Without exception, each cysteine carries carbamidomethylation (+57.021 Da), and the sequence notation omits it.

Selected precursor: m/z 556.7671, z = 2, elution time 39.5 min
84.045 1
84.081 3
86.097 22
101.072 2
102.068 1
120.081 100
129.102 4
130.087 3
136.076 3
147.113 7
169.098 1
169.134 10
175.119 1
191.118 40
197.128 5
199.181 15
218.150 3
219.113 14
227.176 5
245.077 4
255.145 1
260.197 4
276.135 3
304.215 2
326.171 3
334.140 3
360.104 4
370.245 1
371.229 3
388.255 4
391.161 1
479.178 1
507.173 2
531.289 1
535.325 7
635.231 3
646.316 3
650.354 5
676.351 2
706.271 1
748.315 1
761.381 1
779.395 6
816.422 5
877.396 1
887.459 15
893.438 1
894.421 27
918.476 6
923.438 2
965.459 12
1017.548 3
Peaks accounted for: 84.045 = imm(E-H2O); 84.081 = imm(K-NH3); 86.097 = imm(L/I); 101.072 = imm(Q); 120.081 = imm(F); 129.102 = y1-H2O; 130.087 = y1-NH3; 147.113 = y1; 191.118 = a2; 219.113 = b2; 245.077 = internal DE; 260.197 = y2; 276.135 = internal FQ; 334.140 = b3; 360.104 = internal DEN[Deamidated]; 370.245 = y3-H2O; 371.229 = y3-NH3; 388.255 = y3; 391.161 = internal N[Deamidated]FQ; 507.173 = internal DEN[Deamidated]F; 535.325 = y4; 650.354 = y5; 761.381 = y6-H2O; 779.395 = y6; 877.396 = y7-NH3; 894.421 = y7; 965.459 = y8
Proposed peptide: FADEN[Deamidated]FQLK, probability 99%
Elemental formula: C51H73N11O17; Theoretical neutral mass: 1111.5186 Da; Precursor mass error: +0.9 ppm; Intensity explained: 75%; Bonds covered: 8 of 8; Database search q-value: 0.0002; Source protein: Peptidyl-prolyl cis-trans isomerase slr1251 (slr1251, P73789); Precursor neutral mass: 1111.520 Da

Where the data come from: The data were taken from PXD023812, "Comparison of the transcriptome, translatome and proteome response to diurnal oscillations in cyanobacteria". Source organism: Synechocystis sp. PCC 6803 substr. GT-I. Experimental condition: strain: PCC 6803 substrain GT-I; material: cells; medium: BG-11; setting: turbidostat photobioreactor, artificial day-night light regime, 7% CO2. The proteins were cleaved with trypsin. The mass spectrometer used was Q Exactive HF, with HCD as the fragmentation method.